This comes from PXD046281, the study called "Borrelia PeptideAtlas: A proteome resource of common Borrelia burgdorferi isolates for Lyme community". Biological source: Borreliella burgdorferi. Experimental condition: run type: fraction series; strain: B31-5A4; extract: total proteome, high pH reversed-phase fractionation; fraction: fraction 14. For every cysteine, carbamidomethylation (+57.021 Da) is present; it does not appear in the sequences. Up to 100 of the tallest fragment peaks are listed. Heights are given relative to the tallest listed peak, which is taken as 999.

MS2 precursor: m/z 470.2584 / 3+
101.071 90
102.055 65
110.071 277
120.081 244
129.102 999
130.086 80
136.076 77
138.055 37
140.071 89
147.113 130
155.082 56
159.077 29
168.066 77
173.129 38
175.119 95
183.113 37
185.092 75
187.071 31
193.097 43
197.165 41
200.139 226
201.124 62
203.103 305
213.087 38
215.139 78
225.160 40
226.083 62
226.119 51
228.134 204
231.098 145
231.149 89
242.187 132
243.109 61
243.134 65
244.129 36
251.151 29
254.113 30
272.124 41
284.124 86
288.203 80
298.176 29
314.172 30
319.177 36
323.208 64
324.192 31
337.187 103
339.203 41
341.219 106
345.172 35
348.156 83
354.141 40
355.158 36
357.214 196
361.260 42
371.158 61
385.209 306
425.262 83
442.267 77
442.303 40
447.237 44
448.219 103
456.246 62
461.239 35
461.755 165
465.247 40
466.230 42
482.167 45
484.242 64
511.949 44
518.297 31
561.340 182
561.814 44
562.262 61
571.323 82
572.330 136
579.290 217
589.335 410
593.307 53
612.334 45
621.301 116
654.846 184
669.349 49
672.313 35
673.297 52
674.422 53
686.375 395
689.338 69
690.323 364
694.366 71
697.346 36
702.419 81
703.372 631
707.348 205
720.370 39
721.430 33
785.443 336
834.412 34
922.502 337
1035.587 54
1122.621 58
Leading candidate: unassigned